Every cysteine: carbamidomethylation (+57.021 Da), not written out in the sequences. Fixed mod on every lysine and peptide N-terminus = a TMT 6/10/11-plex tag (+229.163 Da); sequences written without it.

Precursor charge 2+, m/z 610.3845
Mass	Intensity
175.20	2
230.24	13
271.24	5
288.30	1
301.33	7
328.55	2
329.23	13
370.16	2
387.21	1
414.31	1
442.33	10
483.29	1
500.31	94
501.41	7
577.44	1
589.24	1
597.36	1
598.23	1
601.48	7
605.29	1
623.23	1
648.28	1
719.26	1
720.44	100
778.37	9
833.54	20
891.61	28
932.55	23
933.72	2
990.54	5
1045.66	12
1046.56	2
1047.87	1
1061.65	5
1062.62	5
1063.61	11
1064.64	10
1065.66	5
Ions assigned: 175.20 (y1 +R), 500.31 (y4 +IVL), 778.37 (y6 +YD), 891.61 (y7 +I), 329.23 (b1 +V), 442.33 (b2 +I), 720.44 (b4 +YD), 833.54 (b5 +I), 932.55 (b6 +V), 1045.66 (b7 +L), 271.24 (y2-NH3), 597.36 (y5-H2O), 301.33 (a1), 414.31 (a2), 577.44 (a3), 601.48 (parent-H2O++), 501.41 (y4 M+1), 933.72 (b6 M+1), 1046.56 (b7 M+1)
Sequence: VIYDIVLR [99%]
Modifications: only the fixed ones
Molecular formula: C55[13C]4H99N12[15N]O14
Calculated mass: 1218.7539 Da
Share of listed intensity explained: 83%
Backbone bonds with an ion: 6 of 7
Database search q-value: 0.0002
Protein: Xaa-Pro dipeptidase (PAPYR_15, A0ABQ8V168)
Neutral mass: 1218.754 Da

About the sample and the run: The sample comes from Paratrimastix pyriformis. Conditions of this sample: material: cells; tmt channels: differential centrifugation subcellular fractions (LOPIT). Proteins were subjected to digestion with trypsin. The mass spectrometer used was Orbitrap Fusion, with CID as the fragmentation method. MS2 resolution: low (0.5 m/z tolerance).